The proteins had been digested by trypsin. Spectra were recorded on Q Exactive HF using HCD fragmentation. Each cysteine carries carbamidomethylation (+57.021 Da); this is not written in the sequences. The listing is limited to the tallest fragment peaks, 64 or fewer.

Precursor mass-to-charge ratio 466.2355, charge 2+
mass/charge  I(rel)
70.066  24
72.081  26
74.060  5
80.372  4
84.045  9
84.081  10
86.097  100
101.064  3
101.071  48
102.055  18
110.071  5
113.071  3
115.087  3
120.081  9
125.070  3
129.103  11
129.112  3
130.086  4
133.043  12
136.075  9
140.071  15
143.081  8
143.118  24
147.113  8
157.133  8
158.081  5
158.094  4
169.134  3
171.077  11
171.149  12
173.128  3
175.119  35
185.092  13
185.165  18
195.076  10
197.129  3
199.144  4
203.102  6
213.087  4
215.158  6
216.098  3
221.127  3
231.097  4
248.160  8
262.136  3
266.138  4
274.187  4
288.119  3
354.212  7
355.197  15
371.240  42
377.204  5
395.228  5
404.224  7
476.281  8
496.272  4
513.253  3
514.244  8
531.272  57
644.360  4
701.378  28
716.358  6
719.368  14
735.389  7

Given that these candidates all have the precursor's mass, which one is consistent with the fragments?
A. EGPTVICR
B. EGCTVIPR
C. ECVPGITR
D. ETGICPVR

Best fit: D

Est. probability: 99%
Fragment assignments: 70.066 imm P, 72.081 imm V, 74.060 imm T, 84.045 imm E-H2O, 86.097 imm L/I, 102.055 a1, 129.112 imm R, 133.043 imm C(cam), 158.094 y1-NH3, 169.134 int PV-CO, 175.119 y1, 197.129 int PV, 203.102 a2, 213.087 b2-H2O, 231.097 b2, 266.138 y4++, 274.187 y2, 288.119 b3, 354.212 y3-NH3, 371.240 y3, 514.244 y4-NH3, 531.272 y4, 644.360 y5, 701.378 y6